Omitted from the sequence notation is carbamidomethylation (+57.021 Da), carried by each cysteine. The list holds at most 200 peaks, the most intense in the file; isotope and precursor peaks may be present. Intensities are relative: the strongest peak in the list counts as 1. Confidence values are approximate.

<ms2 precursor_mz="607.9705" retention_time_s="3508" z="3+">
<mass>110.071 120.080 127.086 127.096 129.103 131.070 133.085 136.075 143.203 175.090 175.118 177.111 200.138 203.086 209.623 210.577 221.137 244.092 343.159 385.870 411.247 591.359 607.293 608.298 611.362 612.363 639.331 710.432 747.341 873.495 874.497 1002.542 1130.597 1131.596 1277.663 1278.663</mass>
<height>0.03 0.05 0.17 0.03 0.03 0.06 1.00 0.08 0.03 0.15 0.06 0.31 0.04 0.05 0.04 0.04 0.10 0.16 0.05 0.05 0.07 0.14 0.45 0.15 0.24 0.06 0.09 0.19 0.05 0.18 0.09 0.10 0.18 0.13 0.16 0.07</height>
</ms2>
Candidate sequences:
* AMDQVFGAEYVSLHVR - 99%
Modified residues: none | Theoretical neutral mass: 1820.8880 Da | Error: +0.9 ppm | Backbone bonds with an ion: 9 of 15 | Peptide ends: one end was not made by the enzyme | Order taken from the database: A1-M2, D3-V5, G7-A8, S12-L13, H14-V15
Peaks accounted for: 110.071 is H immonium | 120.080 is F immonium | 136.075 is Y immonium | 175.090 is a2 | 175.118 is y1 | 203.086 is b2 | 244.092 is DQ internal | 343.159 is DQV internal | 411.247 is y3 | 611.362 is y5 | 612.363 is y5 13C | 639.331 is y11^2 | 710.432 is y6 | 873.495 is y7 | 874.497 is y7 13C | 1002.542 is y8 | 1130.597 is y10 | 1131.596 is y10 13C | 1277.663 is y11 | 1278.663 is y11 13C

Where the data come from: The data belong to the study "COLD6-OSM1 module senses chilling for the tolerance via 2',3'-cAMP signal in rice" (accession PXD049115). This sample is of Oryza sativa origin. The peptides come from proteins digested with trypsin. Precursors were fragmented using HCD; instrument: Orbitrap Fusion Lumos.